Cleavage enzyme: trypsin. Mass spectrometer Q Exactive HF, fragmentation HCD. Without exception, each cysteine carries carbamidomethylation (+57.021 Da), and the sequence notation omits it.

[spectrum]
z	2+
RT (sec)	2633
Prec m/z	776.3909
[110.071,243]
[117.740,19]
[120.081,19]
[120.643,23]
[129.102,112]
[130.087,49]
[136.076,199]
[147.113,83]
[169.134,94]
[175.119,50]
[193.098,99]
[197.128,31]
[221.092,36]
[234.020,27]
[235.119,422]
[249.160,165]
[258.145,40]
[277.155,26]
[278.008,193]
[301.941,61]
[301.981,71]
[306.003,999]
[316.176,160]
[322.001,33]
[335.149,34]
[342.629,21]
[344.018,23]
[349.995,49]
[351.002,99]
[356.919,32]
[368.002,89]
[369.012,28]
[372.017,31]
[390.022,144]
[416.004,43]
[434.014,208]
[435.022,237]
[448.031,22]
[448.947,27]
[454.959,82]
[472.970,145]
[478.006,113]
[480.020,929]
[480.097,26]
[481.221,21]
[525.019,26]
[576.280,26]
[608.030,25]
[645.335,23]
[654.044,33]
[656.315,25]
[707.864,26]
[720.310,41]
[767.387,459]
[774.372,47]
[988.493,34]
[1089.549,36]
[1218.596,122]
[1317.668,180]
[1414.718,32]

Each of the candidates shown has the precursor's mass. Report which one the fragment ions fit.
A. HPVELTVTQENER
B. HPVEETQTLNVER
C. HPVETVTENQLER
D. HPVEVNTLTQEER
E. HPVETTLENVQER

Option E. Number of matched b and y ions: 7 for A, 7 for B, 8 for C, 7 for D and 10 for E.

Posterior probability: 0.99
Peaks accounted for:
  767.39 prec-H2O++
  235.12 b2
  110.07 immonium H
  1317.67 y11
  316.18 b3-H2O
  1218.60 y10
  175.12 y1
  774.37 y6
  1089.55 y9
  988.49 y8
  1414.72 y12
  707.86 y12++
  645.34 y5